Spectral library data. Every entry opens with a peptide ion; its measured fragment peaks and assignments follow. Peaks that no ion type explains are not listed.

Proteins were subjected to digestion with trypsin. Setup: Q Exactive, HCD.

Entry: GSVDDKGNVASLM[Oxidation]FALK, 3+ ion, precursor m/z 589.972
129.102 65 y1-H2O
130.086 22 y1-NH3
145.061 27 b2
147.113 37 y1
159.113 21 int. SV-CO
169.097 7 int. SV-H2O
171.113 9 int. VA
173.128 22 int. SL-CO
187.108 10 int. SV
201.123 10 int. SL
215.103 7 int. VD
226.118 46 b3-H2O
244.129 16 b3
260.197 30 y2
261.126 10 int. LM[Oxidation]
295.111 11 int. M[Oxidation]F
331.234 23 y3
341.146 9 b4-H2O
348.158 9 int. SLM[Oxidation]
359.156 12 b4
366.148 17 int. M[Oxidation]FA
415.193 7 int. DKGN
416.177 7 int. DDKG
478.302 31 y4
479.232 7 int. LM[Oxidation]FA
561.340 20 y5-CH4SO
584.268 10 b6-H2O
602.284 8 b6
625.337 38 y5
674.424 15 y6-CH4SO
705.375 7 y13 2+
738.422 25 y6
761.455 67 y7-CH4SO
762.889 17 y14 2+
773.342 86 b8
825.453 100 y7
832.492 39 y8-CH4SO
855.392 8 b9-NH3
872.409 33 b9
878.480 8 y8-H2O
896.491 52 y8
1102.629 8 y11-CH4SO
1166.624 12 y11
Chance of being right: 99%

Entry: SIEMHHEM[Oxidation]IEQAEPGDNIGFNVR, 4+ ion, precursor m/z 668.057
201.086 3 int. AE
201.123 6 b2
209.092 3 int. EP-H2O
227.102 3 int. EP
270.108 18 int. PGD
274.187 2 y2
311.134 3 int. EQA-H2O
319.140 4 int. GFN
329.144 4 int. EQA
330.165 4 b3
371.204 2 y3-NH3
384.150 28 int. PGDN
388.229 5 y3
497.234 3 int. PGDNI
506.204 12 b8 2+
535.298 11 y4
536.264 6 y10-NH3 2+
544.777 13 y10 2+
562.746 7 b9 2+
575.292 2 y5-NH3
592.319 100 y5
627.267 15 b10 2+
682.289 3 b11-H2O 2+
691.295 21 b11 2+
705.402 11 y6
718.307 4 b12-NH3 2+
726.814 14 b12 2+
735.323 3 b6
782.829 2 b13-NH3 2+
791.334 7 b13 2+
819.447 8 y7
864.364 4 b7
934.473 4 y8
974.470 4 y9-NH3
991.494 8 y9
1011.398 5 b8
1071.521 5 y10-NH3
1088.547 9 y10
1124.483 4 b9
1253.526 8 b10
1381.577 2 b11
1517.666 2 b13-CH4SO
1518.671 3 b13-CH4SO iso1
1581.664 8 b13
Chance of being right: 98%

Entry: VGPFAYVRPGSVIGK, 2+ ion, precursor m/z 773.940
120.081 13 imm. F
127.087 9 int. GP-CO
129.102 39 a2
130.086 18 y1-NH3
136.076 9 imm. Y
147.113 30 y1
155.081 17 int. GP
157.097 6 b2
186.123 18 y2-H2O
187.107 7 y2-NH3
204.134 100 y2
217.133 52 int. PF-CO
245.128 22 int. PF
254.149 12 b3
302.149 19 int. GPF
316.165 14 int. PFA
317.218 37 y3
341.182 7 int. PGSV
373.186 25 int. GPFA
444.260 17 a5
472.254 14 b5
566.300 7 b11 2+
573.833 10 y11 2+
635.318 11 b6
647.369 8 y12 2+
657.392 37 y7
687.387 6 y13-NH3 2+
695.894 79 y13 2+
724.405 68 y14 2+
734.392 8 b7
813.492 32 y8
890.487 22 b8
912.561 42 y9
1075.626 78 y10
1103.597 8 a11
1131.592 15 b11
1146.661 70 y11
1202.666 22 a12
1230.662 28 b12
1293.731 30 y12
1315.752 28 a13
1343.745 23 b13
1390.777 7 y13
1400.768 9 b14
1447.802 7 y14
1448.805 8 y14 iso1
Chance of being right: 98%